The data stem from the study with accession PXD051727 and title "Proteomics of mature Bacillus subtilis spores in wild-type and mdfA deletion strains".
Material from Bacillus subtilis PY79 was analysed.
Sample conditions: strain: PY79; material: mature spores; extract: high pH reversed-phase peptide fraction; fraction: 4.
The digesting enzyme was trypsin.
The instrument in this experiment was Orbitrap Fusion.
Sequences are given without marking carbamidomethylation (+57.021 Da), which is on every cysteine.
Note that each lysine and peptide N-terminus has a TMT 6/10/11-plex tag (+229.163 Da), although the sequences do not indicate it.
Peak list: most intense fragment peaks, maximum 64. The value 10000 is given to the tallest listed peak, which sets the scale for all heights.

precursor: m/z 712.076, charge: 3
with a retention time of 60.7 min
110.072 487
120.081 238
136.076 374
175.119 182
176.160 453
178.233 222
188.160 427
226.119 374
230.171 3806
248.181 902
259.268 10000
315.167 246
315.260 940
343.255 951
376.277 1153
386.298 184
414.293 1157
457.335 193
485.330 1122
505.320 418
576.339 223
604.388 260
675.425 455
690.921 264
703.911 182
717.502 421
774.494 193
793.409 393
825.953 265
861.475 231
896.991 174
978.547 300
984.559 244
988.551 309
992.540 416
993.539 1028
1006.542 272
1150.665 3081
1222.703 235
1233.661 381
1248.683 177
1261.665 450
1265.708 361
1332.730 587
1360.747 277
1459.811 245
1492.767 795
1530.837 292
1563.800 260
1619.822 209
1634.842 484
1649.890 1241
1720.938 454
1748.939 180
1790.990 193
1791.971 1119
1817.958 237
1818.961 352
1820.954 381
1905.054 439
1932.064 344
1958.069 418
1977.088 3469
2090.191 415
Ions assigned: intact tag at 230.171 | y14 at 1649.890 | b2 at 414.293 | y1 at 376.277 | b3 at 485.330 | y16 at 1791.971 | b1 at 343.255 | a1 at 315.260 | y11-H2O at 1332.730 | y4 at 675.425 | y15 at 1720.938 | b11 at 1261.665 | y2 at 505.320 | a11 at 1233.661 | a8 at 978.547 | b14 at 1530.837 | b8 at 1006.542 | y3 at 604.388 | b13 at 1459.811 | a3 at 457.335 | y5 at 774.494 | a2 at 386.298
Peptide matches:
- IAAPTTAEPGTVVAVEK with a sodium ion in place of a proton (+21.982 Da) (unlocalised) 0.90
Protein's organism: Bacillus subtilis
Neutral mass: 2133.206 Da